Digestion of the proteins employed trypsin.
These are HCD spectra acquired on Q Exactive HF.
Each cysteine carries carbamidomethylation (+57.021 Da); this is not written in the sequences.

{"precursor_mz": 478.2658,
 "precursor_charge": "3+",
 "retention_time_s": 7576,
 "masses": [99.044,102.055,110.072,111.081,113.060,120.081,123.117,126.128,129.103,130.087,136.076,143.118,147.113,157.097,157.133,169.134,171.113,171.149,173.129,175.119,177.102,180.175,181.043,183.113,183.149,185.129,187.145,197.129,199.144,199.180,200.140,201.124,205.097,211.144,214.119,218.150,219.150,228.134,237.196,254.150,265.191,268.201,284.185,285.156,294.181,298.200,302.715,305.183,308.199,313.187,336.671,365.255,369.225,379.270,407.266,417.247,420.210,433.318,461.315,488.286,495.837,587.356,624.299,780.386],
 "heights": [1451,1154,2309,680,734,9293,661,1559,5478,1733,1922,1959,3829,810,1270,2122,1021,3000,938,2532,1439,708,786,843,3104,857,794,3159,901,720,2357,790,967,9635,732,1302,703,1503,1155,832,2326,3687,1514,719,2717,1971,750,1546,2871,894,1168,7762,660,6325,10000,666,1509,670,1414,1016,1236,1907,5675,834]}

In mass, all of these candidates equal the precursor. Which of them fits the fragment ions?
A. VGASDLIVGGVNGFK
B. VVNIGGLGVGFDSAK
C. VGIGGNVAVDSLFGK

VVNIGGLGVGFDSAK, listed as B.

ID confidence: 0.99
Annotation: 120.081 (imm(F)), 624.299 (y6), 129.103 (y1-H2O), 147.113 (y1), 171.149 (a2), 200.140 (y2-H2O), 130.087 (y1-NH3), 305.183 (y3), 420.210 (y4), 228.134 (int IGG), 218.150 (y2), 199.144 (b2), 313.187 (b3), 780.386 (y8), 201.124 (y2-NH3), 214.119 (int GVG), 285.156 (int NIG)